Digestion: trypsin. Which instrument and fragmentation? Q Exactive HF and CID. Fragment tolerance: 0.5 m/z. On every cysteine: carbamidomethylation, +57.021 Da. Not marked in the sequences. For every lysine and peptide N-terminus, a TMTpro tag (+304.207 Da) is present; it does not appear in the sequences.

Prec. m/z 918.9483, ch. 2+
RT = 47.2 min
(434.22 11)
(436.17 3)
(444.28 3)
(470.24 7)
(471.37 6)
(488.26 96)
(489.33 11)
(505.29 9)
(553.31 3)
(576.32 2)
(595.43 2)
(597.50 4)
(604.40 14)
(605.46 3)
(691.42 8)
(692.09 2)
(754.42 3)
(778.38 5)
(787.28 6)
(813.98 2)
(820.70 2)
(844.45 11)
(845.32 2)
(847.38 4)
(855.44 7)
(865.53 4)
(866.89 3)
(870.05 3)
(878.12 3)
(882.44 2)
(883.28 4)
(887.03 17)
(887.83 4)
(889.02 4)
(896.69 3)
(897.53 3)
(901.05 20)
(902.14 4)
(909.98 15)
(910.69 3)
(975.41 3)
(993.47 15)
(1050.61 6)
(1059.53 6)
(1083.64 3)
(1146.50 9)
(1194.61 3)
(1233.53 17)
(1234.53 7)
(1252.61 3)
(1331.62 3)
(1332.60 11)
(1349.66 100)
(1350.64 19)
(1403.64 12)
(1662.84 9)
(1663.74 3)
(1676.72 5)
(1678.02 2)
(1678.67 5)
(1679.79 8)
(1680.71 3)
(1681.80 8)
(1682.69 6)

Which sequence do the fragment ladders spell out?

Given a precursor m/z of 918.9483 and a charge of 2+, the neutral mass equals 1835.882 Da.

y ladder, starting at 19.018 for water plus a proton, read from the C-terminus:
y? 488.26: +469.24 = an unread stretch
y? 787.28: +299.02 = a gap that may be L/I + W (this step gives no order)
y? 844.45: +57.17 = G
y? 1059.53: +215.08 = a gap that may be N + T, or Q + S (this step gives no order)
y? 1146.50: +86.97 = S
y? 1233.53: +87.03 = S
y? 1332.60: +99.07 = V
y? 1403.64: +71.04 = A
Remainder from the last y ion to MH+: 433.25 = E with the terminal +304.21

b ladder, read from the N-terminal end, beginning with a proton (1.007):
b1 434.22: +433.21 = E with the terminal +304.21
b2 505.29: +71.07 = A
b3 604.40: +99.11 = V
b4 691.42: +87.02 = S
b5 778.38: +86.96 = S
b6 865.53: +87.15 = S
b7 993.47: +127.94 = Q
b8 1050.61: +57.14 = G
b? 1349.66: +299.05 = a gap that may be L/I + W (this step gives no order)
b? 1662.84: +313.18 = an unread stretch
Delta mass, final b ion to full peptide (MH+ minus water): 156.04 = R

Partial sequence: EAVSSSQG<299.05><313.18>R.

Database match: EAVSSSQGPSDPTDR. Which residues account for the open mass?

PSD accounts for the 299.05 gap (calc. 299.112).
PTD accounts for the 313.18 gap (calc. 313.127).
The peptide's calculated mass is 1835.882 Da.

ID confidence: 99%
Assignments:
| m/z | ion |
|---|---|
| 1349.66 | b11 |
| 488.26 | y4 |
| 1350.64 | b11 13C |
| 1233.53 | y12 |
| 909.98 | precursor-H2O++ |
| 993.47 | b7 |
| 604.40 | b3 |
| 1403.64 | y14 |
| 1332.60 | y13 |
| 434.22 | b1 |
| 489.33 | y4 13C |
| 844.45 | y8 |
| 1662.84 | b14 |
| 505.29 | b2 |
| 1146.50 | y11 |
| 691.42 | b4 |
| 470.24 | y4-H2O |
| 1059.53 | y10 |
| 787.28 | y7 |
| 1050.61 | b8 |
| 778.38 | b5 |
| 865.53 | b6 |
| 847.38 | b6-H2O |
| 1663.74 | b14 13C |
| 605.46 | b3 13C |
| 1331.62 | b11-H2O |
| 576.32 | a3 |
| 845.32 | y8 13C |